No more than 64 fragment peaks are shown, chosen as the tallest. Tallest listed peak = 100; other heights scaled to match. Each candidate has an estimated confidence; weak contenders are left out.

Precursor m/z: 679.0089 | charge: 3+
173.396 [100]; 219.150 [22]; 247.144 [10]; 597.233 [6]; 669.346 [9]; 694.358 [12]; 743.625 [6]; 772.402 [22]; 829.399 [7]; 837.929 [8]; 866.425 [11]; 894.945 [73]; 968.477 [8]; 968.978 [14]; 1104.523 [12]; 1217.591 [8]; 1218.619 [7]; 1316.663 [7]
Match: VFGGMGVAVLSTSHGLMTDR, 99%
Modifications: none; Calculated mass: 2034.0027 Da; Precursor error: +1.1 ppm; Share of listed intensity explained: 63%; Cleavages seen: 10 of 19; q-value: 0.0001; Protein's organism: Ferrimicrobium acidiphilum
Interpreted peaks:
173.396 [100] n/a; 219.150 [22] a2; 247.144 [10] b2; 597.233 [6] n/a; 669.346 [9] n/a; 694.358 [12] y13(2+); 743.625 [6] n/a; 772.402 [22] y15(2+); 829.399 [7] y7; 837.929 [8] y16(2+); 866.425 [11] y17(2+); 894.945 [73] y18(2+); 968.477 [8] y19(2+); 968.978 [14] y19(2+)+i; 1104.523 [12] y10; 1217.591 [8] y11; 1218.619 [7] n/a; 1316.663 [7] y12

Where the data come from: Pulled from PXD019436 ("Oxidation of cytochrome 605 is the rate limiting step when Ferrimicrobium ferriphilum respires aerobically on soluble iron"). Sample organism: Ferrimicrobium acidiphilum DSM 19497. The sample: run type: fraction series; strain: DSM 19497; material: cells; fraction: basic reverse phase fraction 05. The peptides come from proteins digested with trypsin. Note that the data were acquired on Orbitrap Fusion with HCD fragmentation.